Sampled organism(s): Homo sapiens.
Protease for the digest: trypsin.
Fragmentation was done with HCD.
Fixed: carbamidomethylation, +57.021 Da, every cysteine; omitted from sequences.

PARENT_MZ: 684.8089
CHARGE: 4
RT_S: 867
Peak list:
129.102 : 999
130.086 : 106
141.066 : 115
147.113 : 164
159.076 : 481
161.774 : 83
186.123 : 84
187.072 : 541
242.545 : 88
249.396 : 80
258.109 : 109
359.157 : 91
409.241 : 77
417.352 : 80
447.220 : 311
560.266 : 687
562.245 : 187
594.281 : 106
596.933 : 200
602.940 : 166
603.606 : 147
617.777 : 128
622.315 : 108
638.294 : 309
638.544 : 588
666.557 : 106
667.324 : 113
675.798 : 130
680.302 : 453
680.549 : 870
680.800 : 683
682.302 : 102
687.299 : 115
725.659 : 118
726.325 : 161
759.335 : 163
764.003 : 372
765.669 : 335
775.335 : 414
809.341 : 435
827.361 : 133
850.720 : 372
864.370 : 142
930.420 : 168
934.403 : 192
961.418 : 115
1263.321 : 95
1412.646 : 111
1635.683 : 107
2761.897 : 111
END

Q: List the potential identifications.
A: GEAGKEDKDEKGEEDGKEDKN(+0.98)GNEK (very high, 98%)

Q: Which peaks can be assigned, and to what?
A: 147.113 -> y1; 447.220 -> y4; 562.245 -> y5; 934.403 -> y8; 560.266 -> y10++; 617.777 -> y11++; 682.302 -> y12++; 775.335 -> y14++; 602.940 -> y16+++; 961.418 -> y17++; 850.720 -> y23+++; 638.294 -> y23++++; 187.072 -> b2; 258.109 -> b3; 687.299 -> b7; 930.420 -> b9; 594.281 -> b11++; 809.341 -> b15++; 725.659 -> b20+++; 764.003 -> b21+++; 129.102 -> y1-H2O; 130.086 -> y1-NH3; 159.076 -> a2; 680.302 -> p-H2O++++; 680.549 -> p-NH3++++; 186.123 -> int. GK; 359.157 -> int. DKD; 638.544 -> y23++++ M+1; 680.800 -> p-NH3++++ M+1